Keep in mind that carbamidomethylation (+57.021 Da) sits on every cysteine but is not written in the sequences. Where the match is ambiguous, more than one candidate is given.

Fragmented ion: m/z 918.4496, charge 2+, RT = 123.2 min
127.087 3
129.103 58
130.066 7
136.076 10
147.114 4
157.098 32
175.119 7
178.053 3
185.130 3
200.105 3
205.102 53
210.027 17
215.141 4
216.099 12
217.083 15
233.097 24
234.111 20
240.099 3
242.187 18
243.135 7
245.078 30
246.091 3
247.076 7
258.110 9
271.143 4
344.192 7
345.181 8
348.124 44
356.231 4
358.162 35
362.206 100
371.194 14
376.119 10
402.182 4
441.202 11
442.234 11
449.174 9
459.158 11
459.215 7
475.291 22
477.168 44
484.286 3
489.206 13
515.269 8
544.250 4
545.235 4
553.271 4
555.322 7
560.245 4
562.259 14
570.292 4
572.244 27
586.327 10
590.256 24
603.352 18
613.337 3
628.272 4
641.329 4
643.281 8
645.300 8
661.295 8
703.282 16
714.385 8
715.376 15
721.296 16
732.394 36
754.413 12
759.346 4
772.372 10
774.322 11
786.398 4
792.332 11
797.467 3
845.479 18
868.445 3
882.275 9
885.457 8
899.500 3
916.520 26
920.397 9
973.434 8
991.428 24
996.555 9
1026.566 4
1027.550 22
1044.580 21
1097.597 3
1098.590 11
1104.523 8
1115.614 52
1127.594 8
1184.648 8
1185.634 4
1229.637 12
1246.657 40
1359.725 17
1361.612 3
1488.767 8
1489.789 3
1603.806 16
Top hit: TMDELMAQAIEQIKNT
Assignment confidence: firm, 99%
Formula: C76H130N20O28S2; Calculated mass: 1834.8805 Da; Bond coverage: 13 of 15; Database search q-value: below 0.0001; Neutral mass: 1834.885 Da; Residues whose order the peaks leave open: T1-M2, N15-T16
Ions assigned: 185.130 = int. AI, 200.105 = int. AQ, 205.102 = a2, 215.141 = int. EL-CO, 216.099 = y2-H2O, 217.083 = y2-NH3, 233.097 = b2, 234.111 = y2, 240.099 = int. EQ-H2O, 242.187 = int. IK, 243.135 = int. EL, 245.078 = int. DE, 247.076 = int. MD, 258.110 = int. EQ, 271.143 = int. AQA, 344.192 = y3-H2O, 345.181 = y3-NH3, 348.124 = b3, 356.231 = int. IKN, 358.162 = int. DEL, 362.206 = y3, 371.194 = int. IEQ, 376.119 = int. MDE, 402.182 = int. MAQA, 442.234 = int. QAIE, 449.174 = a4, 459.158 = b4-H2O, 475.291 = y4, 477.168 = b4, 489.206 = int. MDEL, 562.259 = a5, 572.244 = b5-H2O, 586.327 = y5-NH3, 590.256 = b5, 603.352 = y5, 703.282 = b6-H2O, 714.385 = y6-H2O, 715.376 = y6-NH3, 721.296 = b6, 732.394 = y6, 774.322 = b7-H2O, 792.332 = b7, 845.479 = y7, 899.500 = y8-NH3, 916.520 = y8, 920.397 = b8, 991.428 = b9, 1026.566 = y9-H2O, 1027.550 = y9-NH3, 1044.580 = y9, 1097.597 = y10-H2O, 1098.590 = y10-NH3, 1104.523 = b10, 1115.614 = y10, 1229.637 = y11-NH3, 1246.657 = y11, 1359.725 = y12, 1361.612 = b12, 1488.767 = y13, 1603.806 = y14

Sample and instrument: Digested with trypsin. Run on Q Exactive.